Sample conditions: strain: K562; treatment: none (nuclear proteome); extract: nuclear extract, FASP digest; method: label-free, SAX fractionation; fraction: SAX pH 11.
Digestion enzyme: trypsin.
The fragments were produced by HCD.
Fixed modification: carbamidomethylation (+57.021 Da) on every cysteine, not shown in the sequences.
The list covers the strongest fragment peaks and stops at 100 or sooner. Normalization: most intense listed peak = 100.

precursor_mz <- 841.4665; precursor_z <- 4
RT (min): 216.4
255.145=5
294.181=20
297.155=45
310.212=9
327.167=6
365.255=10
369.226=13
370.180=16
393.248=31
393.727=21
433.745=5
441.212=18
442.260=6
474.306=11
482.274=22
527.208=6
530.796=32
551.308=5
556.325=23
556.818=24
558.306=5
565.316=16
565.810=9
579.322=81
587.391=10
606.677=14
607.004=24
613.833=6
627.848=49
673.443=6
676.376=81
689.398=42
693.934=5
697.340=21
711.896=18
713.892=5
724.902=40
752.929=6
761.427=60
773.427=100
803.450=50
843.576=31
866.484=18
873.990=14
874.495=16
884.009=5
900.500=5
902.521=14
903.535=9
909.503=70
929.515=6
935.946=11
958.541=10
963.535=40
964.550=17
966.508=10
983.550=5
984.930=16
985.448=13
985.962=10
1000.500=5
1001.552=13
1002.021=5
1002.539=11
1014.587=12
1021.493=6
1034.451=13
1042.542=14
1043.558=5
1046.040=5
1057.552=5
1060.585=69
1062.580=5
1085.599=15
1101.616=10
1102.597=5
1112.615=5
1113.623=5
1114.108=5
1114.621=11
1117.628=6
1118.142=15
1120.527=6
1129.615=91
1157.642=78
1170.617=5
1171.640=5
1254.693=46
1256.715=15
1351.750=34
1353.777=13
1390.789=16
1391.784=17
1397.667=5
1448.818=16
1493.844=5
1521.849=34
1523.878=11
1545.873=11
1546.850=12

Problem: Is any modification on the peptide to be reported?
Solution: Modifications to report: none.

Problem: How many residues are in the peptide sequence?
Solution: Number of residues: 31.

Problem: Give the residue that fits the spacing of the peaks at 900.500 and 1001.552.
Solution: Here the gap is 101.052, a match for threonine (T) with its residue mass of 101.048.

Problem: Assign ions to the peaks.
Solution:
- 294.181: internal PPV
- 297.155: internal PQA
- 327.167: internal PTQ
- 393.248: internal PPVV
- 433.745: y7(2+)
- 482.274: y8(2+)
- 530.796: y9(2+)
- 565.316: b10(2+)
- 579.322: y10(2+)
- 606.677: b17(3+)
- 613.833: b11(2+)
- 627.848: y11(2+)
- 676.376: y12(2+)
- 711.896: b13(2+)
- 724.902: y13(2+)
- 761.427: b14(2+)
- 773.427: y14(2+)
- 803.450: b7
- 866.484: y7
- 873.990: b16(2+)
- 874.495: b16(2+) 13C
- 900.500: b8
- 909.503: b17(2+)
- 963.535: y8
- 983.550: b9-H2O
- 1001.552: b9
- 1043.558: y9-NH3
- 1060.585: y9
- 1101.616: a10
- 1117.628: y21(2+)
- 1129.615: b10
- 1157.642: y10
- 1254.693: y11
- 1351.750: y12
- 1448.818: y13
- 1521.849: b14
- 1545.873: y14

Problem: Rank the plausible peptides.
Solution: DHRPALLPTQPPVVPQAPPPPPPPPQQQPIR, secure

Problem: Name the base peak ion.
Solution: At m/z 773.427 the ion is y14(2+), which denotes the last 14 residues (PPPPPPPPQQQPIR), charge 2+.

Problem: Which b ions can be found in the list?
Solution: b7, b8, b9, b10, b11, b13, b14, b16 and b17.